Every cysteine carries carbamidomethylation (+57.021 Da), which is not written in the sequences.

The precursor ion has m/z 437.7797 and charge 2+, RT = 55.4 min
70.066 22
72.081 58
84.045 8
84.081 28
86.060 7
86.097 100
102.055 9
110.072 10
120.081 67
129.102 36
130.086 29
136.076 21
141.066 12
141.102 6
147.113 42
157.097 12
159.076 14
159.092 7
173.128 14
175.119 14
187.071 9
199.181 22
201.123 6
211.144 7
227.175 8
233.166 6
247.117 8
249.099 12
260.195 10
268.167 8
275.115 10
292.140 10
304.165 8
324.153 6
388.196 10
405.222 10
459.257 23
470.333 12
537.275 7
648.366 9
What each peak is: imm P at 70.066 | imm Q-NH3 at 84.045 | imm K-NH3 at 84.081 | imm L/I at 86.097 | imm H at 110.072 | y1-H2O at 129.102 | y1-NH3 at 130.086 | y1 at 147.113 | y2 at 260.195 | b2-NH3 at 275.115 | b2 at 292.140 | b3-NH3 at 388.196 | b3 at 405.222 | y4 at 470.333
Match: [+26.0157]-QHLPLIK
Confidence: 70%
Other candidates: something else [30%]

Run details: This one is from Homo sapiens. Recorded for this sample: material: wound fluid; clinical group: fingertip amputation wound; treatment: silicone finger cap. Protease used: trypsin. MS instrument: Q Exactive HF.